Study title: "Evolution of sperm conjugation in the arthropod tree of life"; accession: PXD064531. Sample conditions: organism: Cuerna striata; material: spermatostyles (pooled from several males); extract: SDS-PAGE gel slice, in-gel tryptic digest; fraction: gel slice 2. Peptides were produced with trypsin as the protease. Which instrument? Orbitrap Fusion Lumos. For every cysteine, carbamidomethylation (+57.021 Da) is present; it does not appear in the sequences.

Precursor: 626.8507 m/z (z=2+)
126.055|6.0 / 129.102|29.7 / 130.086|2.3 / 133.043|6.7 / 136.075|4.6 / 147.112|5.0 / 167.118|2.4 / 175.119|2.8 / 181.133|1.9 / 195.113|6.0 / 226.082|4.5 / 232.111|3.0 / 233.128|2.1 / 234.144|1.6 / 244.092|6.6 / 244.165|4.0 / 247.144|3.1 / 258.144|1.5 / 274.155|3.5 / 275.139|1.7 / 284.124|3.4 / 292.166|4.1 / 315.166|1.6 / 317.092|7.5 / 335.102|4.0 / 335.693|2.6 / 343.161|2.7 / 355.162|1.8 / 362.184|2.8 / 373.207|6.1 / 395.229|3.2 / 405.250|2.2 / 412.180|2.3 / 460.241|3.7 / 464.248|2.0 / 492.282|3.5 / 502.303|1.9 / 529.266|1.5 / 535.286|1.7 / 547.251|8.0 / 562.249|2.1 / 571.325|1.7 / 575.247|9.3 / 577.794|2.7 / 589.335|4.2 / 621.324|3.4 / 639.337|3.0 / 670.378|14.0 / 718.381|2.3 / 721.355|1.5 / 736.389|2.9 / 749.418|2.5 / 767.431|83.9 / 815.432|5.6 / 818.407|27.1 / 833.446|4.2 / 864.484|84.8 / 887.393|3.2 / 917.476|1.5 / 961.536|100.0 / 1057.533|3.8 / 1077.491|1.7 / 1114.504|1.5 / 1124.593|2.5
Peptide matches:
#1 KYPPPPISPEK (secure)
Mods: none
Monoisotopic mass: 1251.6863 Da
Bonds covered: 8 of 10
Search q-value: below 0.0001
Protein match: Uncharacterized protein (g.17160, A0A1B6FQJ2)
Observed mass: 1251.687 Da
Assigned peaks:
y1 +K 147.112
y3 +PE 373.207
y4 +S 460.241
y6 +PI 670.378
y6 2+ 335.693
y7 +P 767.431
y8 +P 864.484
y9 +P 961.536
y10 +Y 1124.593
b2 +KY 292.166
y1-H2O 129.102
y1-NH3 130.086
y2-H2O 258.144
y7-H2O 749.418
b2-H2O 274.155
b2-NH3 275.139
int. PP-CO 167.118
int. PP 195.113
int. PPIS 395.229
int. PPPI 405.250
int. PPPIS 492.282
int. PPPPI 502.303
int. PPPPIS 589.335
int. PPISPE 621.324
immonium Y 136.075